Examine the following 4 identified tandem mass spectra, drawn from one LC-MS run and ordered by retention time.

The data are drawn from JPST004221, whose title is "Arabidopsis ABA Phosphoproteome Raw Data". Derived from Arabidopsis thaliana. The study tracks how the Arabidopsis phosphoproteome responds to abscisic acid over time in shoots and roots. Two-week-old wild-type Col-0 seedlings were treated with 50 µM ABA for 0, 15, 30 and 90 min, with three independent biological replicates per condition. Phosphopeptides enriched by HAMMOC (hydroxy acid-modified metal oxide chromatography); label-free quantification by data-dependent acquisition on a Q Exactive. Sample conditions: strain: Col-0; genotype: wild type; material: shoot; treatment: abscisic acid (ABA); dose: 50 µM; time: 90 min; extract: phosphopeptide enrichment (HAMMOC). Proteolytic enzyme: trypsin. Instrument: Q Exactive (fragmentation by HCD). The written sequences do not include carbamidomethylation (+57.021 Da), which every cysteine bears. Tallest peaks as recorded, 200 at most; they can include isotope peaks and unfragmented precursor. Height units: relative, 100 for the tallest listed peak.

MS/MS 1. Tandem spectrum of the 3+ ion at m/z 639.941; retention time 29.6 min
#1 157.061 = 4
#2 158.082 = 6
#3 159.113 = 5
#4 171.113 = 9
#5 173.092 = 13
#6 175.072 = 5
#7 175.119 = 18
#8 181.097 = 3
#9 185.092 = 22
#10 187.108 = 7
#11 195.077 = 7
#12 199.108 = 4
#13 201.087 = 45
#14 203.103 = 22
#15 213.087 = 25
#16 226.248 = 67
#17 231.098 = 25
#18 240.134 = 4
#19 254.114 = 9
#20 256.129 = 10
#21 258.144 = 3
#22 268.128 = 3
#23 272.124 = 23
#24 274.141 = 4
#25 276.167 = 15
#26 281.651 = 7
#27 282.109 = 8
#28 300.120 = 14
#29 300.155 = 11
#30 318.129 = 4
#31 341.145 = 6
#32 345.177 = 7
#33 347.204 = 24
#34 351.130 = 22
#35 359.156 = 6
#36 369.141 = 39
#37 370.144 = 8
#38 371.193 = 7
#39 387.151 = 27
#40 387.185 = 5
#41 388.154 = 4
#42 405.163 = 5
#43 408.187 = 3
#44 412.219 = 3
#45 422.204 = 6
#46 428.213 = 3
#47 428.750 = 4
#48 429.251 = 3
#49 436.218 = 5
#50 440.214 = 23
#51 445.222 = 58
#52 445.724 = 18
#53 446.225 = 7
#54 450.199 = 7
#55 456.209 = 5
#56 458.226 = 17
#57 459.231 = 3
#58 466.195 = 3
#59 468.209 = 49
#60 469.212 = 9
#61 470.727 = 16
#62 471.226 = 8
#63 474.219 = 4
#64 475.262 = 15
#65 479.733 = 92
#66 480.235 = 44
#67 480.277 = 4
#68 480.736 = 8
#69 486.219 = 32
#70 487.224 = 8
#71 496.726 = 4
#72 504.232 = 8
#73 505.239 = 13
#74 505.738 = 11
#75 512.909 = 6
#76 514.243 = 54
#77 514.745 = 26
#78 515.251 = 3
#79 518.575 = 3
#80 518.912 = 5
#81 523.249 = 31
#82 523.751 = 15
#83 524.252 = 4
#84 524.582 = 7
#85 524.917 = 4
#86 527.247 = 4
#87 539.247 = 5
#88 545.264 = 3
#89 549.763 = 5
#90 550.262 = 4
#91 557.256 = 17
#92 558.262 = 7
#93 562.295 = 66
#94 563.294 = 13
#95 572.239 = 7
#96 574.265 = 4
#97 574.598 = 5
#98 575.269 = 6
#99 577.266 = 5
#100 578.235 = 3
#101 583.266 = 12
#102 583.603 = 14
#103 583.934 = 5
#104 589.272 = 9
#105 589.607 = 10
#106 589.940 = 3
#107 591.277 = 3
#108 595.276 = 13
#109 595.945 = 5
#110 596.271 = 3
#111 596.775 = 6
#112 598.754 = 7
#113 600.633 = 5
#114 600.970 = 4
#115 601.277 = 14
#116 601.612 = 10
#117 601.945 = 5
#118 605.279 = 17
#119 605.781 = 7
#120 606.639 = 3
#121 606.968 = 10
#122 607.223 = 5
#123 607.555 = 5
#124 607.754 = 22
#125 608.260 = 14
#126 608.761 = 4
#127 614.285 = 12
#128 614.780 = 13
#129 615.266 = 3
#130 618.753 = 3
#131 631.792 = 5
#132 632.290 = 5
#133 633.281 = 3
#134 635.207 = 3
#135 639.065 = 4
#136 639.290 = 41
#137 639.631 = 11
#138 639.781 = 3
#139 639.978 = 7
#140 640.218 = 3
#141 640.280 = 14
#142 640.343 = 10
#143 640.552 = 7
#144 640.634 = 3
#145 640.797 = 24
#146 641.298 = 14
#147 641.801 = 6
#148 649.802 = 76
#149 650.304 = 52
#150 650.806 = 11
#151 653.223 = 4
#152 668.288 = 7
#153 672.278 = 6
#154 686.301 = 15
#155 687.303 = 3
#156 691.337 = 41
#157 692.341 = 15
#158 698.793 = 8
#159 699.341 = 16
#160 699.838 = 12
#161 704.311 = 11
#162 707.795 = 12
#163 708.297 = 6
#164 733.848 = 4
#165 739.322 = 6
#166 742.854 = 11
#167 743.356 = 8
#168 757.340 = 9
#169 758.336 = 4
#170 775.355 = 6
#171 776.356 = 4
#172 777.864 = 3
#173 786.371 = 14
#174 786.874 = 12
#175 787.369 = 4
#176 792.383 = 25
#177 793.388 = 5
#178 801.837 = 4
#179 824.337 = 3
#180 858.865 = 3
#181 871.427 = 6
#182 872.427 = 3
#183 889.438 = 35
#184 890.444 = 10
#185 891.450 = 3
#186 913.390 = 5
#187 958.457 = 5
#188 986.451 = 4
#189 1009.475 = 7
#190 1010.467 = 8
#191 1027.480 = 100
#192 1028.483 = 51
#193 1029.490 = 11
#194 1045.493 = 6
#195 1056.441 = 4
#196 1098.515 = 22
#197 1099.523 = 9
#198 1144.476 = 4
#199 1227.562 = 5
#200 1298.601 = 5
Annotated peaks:
m/z 175.119: y1
m/z 276.167: y2
m/z 347.204: y3
m/z 475.262: y4
m/z 562.295: y5
m/z 281.651: y5++
m/z 691.337: y6
m/z 792.383: y7
m/z 889.438: y8
m/z 445.222: y8++
m/z 1056.441: y9
m/z 572.239: y10++
m/z 607.754: y11++
m/z 672.278: y12++
m/z 707.795: y13++
m/z 231.098: b2
m/z 318.129: b3
m/z 405.163: b4
m/z 504.232: b5
m/z 575.269: b6
m/z 704.311: b7
m/z 775.355: b8
m/z 545.264: y5-NH3
m/z 871.427: y8-H2O
m/z 436.218: y8-H2O++
m/z 958.457: y9-H3PO4
m/z 479.733: y9-H3PO4++
m/z 1045.493: y10-H3PO4
m/z 523.249: y10-H3PO4++
m/z 598.754: y11-H2O++
m/z 698.793: y13-H2O++
m/z 213.087: b2-H2O
m/z 300.120: b3-H2O
m/z 387.151: b4-H2O
m/z 486.219: b5-H2O
m/z 557.256: b6-H2O
m/z 686.301: b7-H2O
m/z 203.103: a2
m/z 157.061: SS-H2O internal
m/z 159.113: SV-CO internal
m/z 171.113: VA internal
m/z 173.092: AT internal
m/z 175.072: SS internal
m/z 181.097: PT-H2O internal
m/z 187.108: SV internal
m/z 199.108: PT internal
m/z 201.087: AE internal
m/z 240.134: SVA-H2O internal
m/z 254.114: AEA-H2O internal
m/z 256.129: SSV-H2O internal
m/z 258.144: SVA internal
m/z 272.124: AEA internal
m/z 274.141: SSV internal
m/z 300.155: VAE internal
m/z 345.177: SSVA internal
m/z 359.156: AEAS internal
m/z 371.193: VAEA internal
m/z 387.185: SVAE internal
m/z 388.154: b4-H2O M+1
m/z 445.724: y8++ M+1
m/z 446.225: y8++ M+2
m/z 480.235: y9-H3PO4++ M+1
m/z 480.736: y9-H3PO4++ M+2
m/z 487.224: b5-H2O M+1
m/z 523.751: y10-H3PO4++ M+1
m/z 524.252: y10-H3PO4++ M+2
m/z 558.262: b6-H2O M+1
m/z 563.294: y5 M+1
m/z 608.260: y11++ M+1
m/z 608.761: y11++ M+2
m/z 687.303: b7-H2O M+1
m/z 692.341: y6 M+1
m/z 708.297: y13++ M+1
m/z 776.356: b8 M+1
m/z 793.388: y7 M+1
m/z 872.427: y8-H2O M+1
m/z 890.444: y8 M+1
m/z 891.450: y8 M+2
Sequences that fit: {"ETSSVAEASS(ph)PTESQATR": "fairly high"}

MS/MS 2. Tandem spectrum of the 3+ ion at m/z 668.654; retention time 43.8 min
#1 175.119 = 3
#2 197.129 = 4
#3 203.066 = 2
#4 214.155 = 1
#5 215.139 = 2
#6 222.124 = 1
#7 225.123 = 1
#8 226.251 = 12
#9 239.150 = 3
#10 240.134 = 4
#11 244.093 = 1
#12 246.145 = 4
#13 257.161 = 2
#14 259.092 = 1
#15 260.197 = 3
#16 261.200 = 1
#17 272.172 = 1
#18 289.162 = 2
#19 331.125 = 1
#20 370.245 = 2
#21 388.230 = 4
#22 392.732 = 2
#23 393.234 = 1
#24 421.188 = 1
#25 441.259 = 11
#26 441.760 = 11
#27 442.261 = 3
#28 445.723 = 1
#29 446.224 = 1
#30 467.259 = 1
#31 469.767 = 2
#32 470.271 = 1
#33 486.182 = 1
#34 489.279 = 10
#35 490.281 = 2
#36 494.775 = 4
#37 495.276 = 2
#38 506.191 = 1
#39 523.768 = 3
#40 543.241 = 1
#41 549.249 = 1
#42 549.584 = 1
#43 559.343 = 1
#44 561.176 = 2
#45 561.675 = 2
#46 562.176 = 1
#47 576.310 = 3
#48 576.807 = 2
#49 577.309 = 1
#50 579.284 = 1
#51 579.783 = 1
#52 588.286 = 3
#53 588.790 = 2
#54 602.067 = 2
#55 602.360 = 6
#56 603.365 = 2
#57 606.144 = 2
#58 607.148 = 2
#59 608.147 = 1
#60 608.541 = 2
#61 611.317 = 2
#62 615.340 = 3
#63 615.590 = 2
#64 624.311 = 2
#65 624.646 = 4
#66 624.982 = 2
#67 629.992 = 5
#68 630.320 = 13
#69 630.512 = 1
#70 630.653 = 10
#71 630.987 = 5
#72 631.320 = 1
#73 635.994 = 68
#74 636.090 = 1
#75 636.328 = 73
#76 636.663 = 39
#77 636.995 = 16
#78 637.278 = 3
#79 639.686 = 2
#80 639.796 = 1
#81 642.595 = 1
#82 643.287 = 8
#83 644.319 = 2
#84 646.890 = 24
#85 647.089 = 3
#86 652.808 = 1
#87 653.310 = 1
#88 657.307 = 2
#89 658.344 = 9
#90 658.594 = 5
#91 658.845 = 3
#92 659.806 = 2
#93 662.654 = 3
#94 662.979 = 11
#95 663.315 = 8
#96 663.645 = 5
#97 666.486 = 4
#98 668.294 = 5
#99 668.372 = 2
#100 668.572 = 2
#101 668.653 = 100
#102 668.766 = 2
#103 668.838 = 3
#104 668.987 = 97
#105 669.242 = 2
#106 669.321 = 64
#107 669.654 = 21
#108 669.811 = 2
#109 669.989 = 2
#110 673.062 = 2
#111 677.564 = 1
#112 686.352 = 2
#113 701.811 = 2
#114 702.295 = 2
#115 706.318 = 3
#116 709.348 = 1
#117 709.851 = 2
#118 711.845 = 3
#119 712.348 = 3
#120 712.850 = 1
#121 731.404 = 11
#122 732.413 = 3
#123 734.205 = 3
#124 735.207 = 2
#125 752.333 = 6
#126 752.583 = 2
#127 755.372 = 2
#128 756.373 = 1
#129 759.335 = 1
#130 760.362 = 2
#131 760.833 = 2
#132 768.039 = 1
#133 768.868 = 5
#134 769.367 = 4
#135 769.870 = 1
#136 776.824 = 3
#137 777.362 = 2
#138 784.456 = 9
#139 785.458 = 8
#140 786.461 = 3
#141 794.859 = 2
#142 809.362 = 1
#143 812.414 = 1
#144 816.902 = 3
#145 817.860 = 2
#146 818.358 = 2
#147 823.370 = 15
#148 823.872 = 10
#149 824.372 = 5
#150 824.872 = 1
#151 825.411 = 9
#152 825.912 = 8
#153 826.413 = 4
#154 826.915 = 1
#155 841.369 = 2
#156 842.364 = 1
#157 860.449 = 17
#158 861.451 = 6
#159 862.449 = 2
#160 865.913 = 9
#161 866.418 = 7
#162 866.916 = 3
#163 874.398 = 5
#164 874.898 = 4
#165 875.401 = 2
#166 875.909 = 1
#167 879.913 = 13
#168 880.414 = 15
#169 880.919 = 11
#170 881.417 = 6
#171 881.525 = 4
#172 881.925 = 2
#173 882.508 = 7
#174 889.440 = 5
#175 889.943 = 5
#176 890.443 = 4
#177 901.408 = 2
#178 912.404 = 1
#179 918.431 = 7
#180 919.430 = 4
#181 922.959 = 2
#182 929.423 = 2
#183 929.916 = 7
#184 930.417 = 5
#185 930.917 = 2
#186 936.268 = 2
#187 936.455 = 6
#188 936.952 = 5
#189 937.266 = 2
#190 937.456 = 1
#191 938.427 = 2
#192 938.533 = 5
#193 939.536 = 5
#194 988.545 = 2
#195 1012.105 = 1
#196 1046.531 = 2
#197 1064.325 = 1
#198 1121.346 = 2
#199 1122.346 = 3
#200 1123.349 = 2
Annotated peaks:
m/z 175.119: y1
m/z 289.162: y2
m/z 388.230: y3
m/z 489.279: y4
m/z 602.360: y5
m/z 731.404: y6
m/z 860.449: y7
m/z 988.545: y8
m/z 494.775: y8++
m/z 576.310: y9++
m/z 659.806: y10++
m/z 760.833: y12++
m/z 817.860: y13++
m/z 874.398: y14++
m/z 938.427: y15++
m/z 257.161: b2
m/z 370.245: b3
m/z 686.352: b6
m/z 637.278: b10++
m/z 711.845: y12-H3PO4++
m/z 768.868: y13-H3PO4++
m/z 825.411: y14-H3PO4++
m/z 889.440: y15-H3PO4++
m/z 929.423: y15-H2O++
m/z 929.916: y15-NH3++
m/z 239.150: b2-H2O
m/z 240.134: b2-NH3
m/z 467.259: b4-NH3
m/z 755.372: b7-H3PO4
m/z 918.431: b8-H3PO4
m/z 1046.531: b9-H3PO4
m/z 523.768: b9-H3PO4++
m/z 588.286: b10-H3PO4++
m/z 652.808: b11-H3PO4++
m/z 709.348: b12-H3PO4++
m/z 635.994: precursor-H3PO4+++
m/z 662.654: precursor-H2O+++
m/z 662.979: precursor-NH3+++
m/z 668.653: precursor+++
m/z 197.129: LT-H2O internal
m/z 203.066: SD internal
m/z 215.139: LT internal
m/z 259.092: EE internal
m/z 490.281: y4 M+1
m/z 495.276: y8++ M+1
m/z 576.807: y9++ M+1
m/z 577.309: y9++ M+2
m/z 588.790: b10-H3PO4++ M+1
m/z 603.365: y5 M+1
m/z 636.328: precursor-H3PO4+++ M+1
m/z 636.663: precursor-H3PO4+++ M+2
m/z 636.995: precursor-H3PO4+++ M+3
m/z 653.310: b11-H3PO4++ M+1
m/z 663.315: precursor-NH3+++ M+1
m/z 663.645: precursor-NH3+++ M+2
m/z 668.987: precursor+++ M+1
m/z 669.321: precursor+++ M+2
m/z 669.654: precursor+++ M+3
m/z 709.851: b12-H3PO4++ M+1
m/z 712.348: y12-H3PO4++ M+1
m/z 712.850: y12-H3PO4++ M+2
m/z 732.413: y6 M+1
m/z 756.373: b7-H3PO4 M+1
m/z 769.367: y13-H3PO4++ M+1
m/z 769.870: y13-H3PO4++ M+2
m/z 818.358: y13++ M+1
m/z 825.912: y14-H3PO4++ M+1
m/z 826.413: y14-H3PO4++ M+2
m/z 826.915: y14-H3PO4++ M+3
m/z 861.451: y7 M+1
m/z 862.449: y7 M+2
m/z 874.898: y14++ M+1
m/z 875.401: y14++ M+2
m/z 875.909: y14++ M+3
m/z 889.943: y15-H3PO4++ M+1
m/z 890.443: y15-H3PO4++ M+2
m/z 919.430: b8-H3PO4 M+1
m/z 930.417: y15-NH3++ M+1
m/z 930.917: y15-NH3++ M+2
Sequences that fit: {"KQLNSDS(ph)YKEELTVNR": "fairly high"}

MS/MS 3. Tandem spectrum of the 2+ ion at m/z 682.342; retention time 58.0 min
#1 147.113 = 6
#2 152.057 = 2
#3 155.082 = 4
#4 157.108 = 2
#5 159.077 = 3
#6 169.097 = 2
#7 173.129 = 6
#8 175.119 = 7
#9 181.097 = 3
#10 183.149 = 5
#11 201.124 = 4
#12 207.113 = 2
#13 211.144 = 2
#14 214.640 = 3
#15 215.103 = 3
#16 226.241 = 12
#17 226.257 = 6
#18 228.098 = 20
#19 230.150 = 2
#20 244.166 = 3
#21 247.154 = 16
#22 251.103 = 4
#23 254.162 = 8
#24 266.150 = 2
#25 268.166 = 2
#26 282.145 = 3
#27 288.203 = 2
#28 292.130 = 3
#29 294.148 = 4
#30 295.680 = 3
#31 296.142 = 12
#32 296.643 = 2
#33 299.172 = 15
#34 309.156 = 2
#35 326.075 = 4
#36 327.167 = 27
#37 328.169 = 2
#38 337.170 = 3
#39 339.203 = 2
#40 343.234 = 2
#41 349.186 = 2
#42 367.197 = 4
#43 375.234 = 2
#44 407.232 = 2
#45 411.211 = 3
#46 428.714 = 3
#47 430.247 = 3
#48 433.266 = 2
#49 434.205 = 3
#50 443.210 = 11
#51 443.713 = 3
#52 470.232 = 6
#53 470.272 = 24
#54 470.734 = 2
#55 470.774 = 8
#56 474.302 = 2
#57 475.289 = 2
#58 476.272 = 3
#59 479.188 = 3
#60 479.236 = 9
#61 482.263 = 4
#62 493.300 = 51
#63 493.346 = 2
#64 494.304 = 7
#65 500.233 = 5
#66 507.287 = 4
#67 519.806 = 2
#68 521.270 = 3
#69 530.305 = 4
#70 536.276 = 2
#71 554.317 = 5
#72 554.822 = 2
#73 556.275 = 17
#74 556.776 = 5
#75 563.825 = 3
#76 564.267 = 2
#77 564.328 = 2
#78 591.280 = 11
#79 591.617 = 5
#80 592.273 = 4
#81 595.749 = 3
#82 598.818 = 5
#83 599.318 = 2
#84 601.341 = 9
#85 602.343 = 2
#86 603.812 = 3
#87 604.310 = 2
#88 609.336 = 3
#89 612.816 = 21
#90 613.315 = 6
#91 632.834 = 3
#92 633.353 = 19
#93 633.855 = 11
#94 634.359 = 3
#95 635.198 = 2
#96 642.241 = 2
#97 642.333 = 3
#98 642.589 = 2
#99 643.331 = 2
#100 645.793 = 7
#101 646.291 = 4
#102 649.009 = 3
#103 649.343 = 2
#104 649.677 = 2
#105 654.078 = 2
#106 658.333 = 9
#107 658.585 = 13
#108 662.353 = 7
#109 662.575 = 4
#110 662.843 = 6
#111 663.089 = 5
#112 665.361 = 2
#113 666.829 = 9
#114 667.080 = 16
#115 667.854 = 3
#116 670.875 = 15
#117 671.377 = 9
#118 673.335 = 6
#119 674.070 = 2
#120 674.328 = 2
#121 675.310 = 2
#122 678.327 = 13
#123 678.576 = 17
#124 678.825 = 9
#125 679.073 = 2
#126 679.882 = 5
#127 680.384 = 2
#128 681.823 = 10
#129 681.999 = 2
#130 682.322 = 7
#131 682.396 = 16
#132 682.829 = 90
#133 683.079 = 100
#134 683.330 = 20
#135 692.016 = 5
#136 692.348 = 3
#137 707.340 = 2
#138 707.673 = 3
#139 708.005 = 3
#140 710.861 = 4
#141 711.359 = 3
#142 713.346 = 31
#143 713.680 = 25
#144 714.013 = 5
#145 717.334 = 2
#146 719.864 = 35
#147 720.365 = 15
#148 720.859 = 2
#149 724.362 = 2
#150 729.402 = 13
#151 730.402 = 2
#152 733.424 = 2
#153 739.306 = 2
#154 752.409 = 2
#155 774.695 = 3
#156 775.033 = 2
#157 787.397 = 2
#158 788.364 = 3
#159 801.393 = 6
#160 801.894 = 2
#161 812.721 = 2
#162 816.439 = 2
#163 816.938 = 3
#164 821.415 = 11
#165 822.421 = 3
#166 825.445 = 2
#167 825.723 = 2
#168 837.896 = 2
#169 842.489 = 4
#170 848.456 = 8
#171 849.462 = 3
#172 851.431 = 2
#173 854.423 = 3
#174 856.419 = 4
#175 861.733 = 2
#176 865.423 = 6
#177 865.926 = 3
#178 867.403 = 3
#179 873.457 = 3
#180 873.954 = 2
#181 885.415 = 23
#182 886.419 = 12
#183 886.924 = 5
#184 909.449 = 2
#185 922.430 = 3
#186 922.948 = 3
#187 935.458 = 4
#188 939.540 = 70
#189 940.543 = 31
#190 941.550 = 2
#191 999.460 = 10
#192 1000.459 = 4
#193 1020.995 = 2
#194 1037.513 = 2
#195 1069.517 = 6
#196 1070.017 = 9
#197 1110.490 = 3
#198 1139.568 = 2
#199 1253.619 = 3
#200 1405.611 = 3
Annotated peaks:
m/z 175.119: y1
m/z 288.203: y2
m/z 530.305: y4
m/z 601.341: y5
m/z 729.402: y6
m/z 842.489: y7
m/z 939.540: y8
m/z 470.272: y8++
m/z 519.806: y9++
m/z 159.077: b2
m/z 326.075: b3
m/z 157.108: y1-H2O
m/z 554.317: y10-H3PO4++
m/z 228.098: b3-H3PO4
m/z 327.167: b4-H3PO4
m/z 665.361: b7-H3PO4
m/z 633.353: precursor-H3PO4++
m/z 673.335: precursor-H2O++
m/z 339.203: PIQ internal
m/z 328.169: b4-H3PO4 M+1
m/z 470.774: y8++ M+1
m/z 554.822: y10-H3PO4++ M+1
m/z 602.343: y5 M+1
m/z 633.855: precursor-H3PO4++ M+1
m/z 634.359: precursor-H3PO4++ M+2
m/z 730.402: y6 M+1
m/z 940.543: y8 M+1
m/z 941.550: y8 M+2
Sequences that fit: {"TGS(ph)VPIQANQLR": "high"}

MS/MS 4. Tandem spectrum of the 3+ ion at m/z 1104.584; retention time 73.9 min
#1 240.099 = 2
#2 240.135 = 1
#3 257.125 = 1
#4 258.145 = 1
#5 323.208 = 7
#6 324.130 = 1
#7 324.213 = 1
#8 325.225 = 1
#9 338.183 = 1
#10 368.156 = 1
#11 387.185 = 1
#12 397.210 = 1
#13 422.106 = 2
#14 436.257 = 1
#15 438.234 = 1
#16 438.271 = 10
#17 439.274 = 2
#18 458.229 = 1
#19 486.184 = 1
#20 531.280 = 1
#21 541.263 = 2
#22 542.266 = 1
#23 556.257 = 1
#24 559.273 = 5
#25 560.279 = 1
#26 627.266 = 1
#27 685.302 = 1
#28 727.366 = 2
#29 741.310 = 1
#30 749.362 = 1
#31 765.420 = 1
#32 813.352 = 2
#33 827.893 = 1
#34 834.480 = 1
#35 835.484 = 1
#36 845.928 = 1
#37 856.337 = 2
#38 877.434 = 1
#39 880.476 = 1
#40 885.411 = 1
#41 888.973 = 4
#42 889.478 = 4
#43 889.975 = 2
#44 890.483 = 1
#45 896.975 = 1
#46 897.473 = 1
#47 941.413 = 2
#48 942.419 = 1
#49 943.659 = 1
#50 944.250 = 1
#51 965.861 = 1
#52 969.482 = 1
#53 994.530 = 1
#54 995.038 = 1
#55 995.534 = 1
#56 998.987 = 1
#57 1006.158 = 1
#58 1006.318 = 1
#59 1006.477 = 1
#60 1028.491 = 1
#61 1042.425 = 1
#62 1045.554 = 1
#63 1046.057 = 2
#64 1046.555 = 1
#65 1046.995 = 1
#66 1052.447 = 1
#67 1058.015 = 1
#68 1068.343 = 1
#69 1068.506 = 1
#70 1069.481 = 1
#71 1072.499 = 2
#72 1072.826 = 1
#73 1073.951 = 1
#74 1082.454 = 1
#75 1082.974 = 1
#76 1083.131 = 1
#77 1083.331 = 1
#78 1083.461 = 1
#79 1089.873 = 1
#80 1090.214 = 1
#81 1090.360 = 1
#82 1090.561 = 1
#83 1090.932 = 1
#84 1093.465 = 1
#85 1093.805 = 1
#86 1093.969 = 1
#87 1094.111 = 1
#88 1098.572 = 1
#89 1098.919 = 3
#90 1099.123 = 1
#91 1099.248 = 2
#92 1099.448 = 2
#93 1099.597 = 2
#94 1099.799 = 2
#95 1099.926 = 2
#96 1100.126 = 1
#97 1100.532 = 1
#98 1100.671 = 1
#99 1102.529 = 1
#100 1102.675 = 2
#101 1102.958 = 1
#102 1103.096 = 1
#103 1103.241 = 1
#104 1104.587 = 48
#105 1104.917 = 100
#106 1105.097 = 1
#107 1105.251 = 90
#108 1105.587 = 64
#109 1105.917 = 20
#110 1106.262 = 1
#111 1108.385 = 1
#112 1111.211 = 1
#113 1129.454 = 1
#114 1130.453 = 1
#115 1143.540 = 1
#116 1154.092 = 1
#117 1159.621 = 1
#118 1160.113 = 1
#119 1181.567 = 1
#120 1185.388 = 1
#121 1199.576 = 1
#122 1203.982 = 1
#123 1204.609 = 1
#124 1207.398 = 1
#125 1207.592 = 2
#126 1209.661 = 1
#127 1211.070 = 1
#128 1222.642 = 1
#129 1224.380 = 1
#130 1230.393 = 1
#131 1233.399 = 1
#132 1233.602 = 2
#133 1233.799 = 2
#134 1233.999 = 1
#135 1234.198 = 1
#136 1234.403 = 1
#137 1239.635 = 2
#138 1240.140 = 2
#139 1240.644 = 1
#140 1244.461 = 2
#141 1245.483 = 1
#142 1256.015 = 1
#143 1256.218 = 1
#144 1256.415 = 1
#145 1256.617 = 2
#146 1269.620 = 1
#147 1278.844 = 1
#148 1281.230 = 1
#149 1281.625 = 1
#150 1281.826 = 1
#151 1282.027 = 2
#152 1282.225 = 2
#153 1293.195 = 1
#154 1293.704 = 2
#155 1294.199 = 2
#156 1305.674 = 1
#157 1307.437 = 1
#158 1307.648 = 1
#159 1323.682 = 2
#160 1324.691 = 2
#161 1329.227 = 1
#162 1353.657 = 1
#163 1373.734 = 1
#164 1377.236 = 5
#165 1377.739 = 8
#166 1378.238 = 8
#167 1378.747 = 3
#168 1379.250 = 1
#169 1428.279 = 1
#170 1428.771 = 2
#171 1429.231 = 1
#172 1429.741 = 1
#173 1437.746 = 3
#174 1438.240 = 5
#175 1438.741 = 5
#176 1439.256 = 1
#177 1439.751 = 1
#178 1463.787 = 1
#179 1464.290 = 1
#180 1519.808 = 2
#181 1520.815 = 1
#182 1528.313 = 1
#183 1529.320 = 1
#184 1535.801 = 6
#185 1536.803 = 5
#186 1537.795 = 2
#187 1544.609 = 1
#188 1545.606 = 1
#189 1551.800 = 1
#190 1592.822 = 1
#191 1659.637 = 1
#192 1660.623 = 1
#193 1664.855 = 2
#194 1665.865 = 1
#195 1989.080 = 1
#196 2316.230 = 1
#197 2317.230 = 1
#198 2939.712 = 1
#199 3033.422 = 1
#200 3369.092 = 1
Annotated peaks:
m/z 438.271: y4
m/z 834.480: y8
m/z 1535.801: y15
m/z 1664.855: y16
m/z 896.975: y17++
m/z 1989.080: y19
m/z 1045.554: y20++
m/z 1159.621: y22++
m/z 1293.195: y25++
m/z 1377.236: y27++
m/z 258.145: b2
m/z 387.185: b3
m/z 458.229: b4
m/z 559.273: b5
m/z 727.366: b7
m/z 994.530: b10
m/z 1222.642: b12
m/z 1323.682: b13
m/z 1519.808: b15
m/z 888.973: b17++
m/z 1239.635: b24++
m/z 1437.746: b28++
m/z 323.208: y3-H2O
m/z 240.135: b2-H2O
m/z 541.263: b5-H2O
m/z 877.434: b9-H2O
m/z 1204.609: b12-H2O
m/z 1305.674: b13-H2O
m/z 880.476: b17-NH3++
m/z 1429.231: b28-NH3++
m/z 531.280: a5
m/z 1098.572: precursor-H2O+++
m/z 1098.919: precursor-NH3+++
m/z 1104.587: precursor+++
m/z 325.225: PVK internal
m/z 397.210: PVAE internal
m/z 436.257: PAPAV internal
m/z 324.213: y3-H2O M+1
m/z 439.274: y4 M+1
m/z 542.266: b5-H2O M+1
m/z 560.279: b5 M+1
m/z 835.484: y8 M+1
m/z 889.478: b17++ M+1
m/z 889.975: b17++ M+2
m/z 890.483: b17++ M+3
m/z 897.473: y17++ M+1
m/z 995.534: b10 M+1
m/z 1099.248: precursor-NH3+++ M+1
m/z 1104.917: precursor+++ M+1
m/z 1105.251: precursor+++ M+2
m/z 1105.587: precursor+++ M+3
m/z 1160.113: y22++ M+1
m/z 1240.140: b24++ M+1
m/z 1240.644: b24++ M+2
m/z 1293.704: y25++ M+1
m/z 1294.199: y25++ M+2
m/z 1324.691: b13 M+1
m/z 1377.739: y27++ M+1
m/z 1378.238: y27++ M+2
m/z 1378.747: y27++ M+3
m/z 1429.741: b28-NH3++ M+1
m/z 1438.240: b28++ M+1
m/z 1438.741: b28++ M+2
m/z 1520.815: b15 M+1
m/z 1536.803: y15 M+1
m/z 1537.795: y15 M+2
m/z 1665.865: y16 M+1
Sequences that fit: {"KEEATPAPAVVETPVKEPETTTTAPVAEPPKP": "fairly high"}